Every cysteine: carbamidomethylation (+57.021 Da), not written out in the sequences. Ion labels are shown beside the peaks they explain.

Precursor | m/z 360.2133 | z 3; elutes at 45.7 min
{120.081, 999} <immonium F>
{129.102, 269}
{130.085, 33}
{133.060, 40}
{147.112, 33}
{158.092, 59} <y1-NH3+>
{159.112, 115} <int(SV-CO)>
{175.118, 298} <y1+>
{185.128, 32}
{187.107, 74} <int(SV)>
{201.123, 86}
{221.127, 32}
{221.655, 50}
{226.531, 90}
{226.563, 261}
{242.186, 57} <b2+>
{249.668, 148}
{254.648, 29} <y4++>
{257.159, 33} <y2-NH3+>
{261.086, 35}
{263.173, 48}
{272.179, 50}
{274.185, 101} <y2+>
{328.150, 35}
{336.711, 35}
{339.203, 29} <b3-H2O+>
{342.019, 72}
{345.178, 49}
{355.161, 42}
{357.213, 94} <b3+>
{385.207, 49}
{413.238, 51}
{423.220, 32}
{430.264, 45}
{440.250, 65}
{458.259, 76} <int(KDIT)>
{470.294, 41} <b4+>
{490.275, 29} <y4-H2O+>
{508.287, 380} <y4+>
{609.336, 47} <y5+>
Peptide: LKDITFSVR, probability 99%
PTMs: none | Molecular formula: C49H83N13O14 | Explained intensity: 59% | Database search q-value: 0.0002 | Protein: ABC transporter ATP-binding protein (CBS1_04375, A0ABX5QRH6) | Location: 21-29 | Organism: Fervidobacterium changbaicum | Observed mass: 1077.618 Da | Order not shown by the fragments: L1-K2, F6-S7

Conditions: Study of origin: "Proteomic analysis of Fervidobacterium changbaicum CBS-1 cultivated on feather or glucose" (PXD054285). Sample origin: Fervidobacterium changbaicum. Comparative shotgun proteomics of the thermophilic bacterium Fervidobacterium changbaicum CBS-1 grown anaerobically on chicken feather or glucose as sole carbon source. Cellular proteome and exoproteome were analysed to find enzymes involved in feather keratin degradation. Proteolysis was carried out with trypsin. Acquisition instrument: Orbitrap Exploris 480.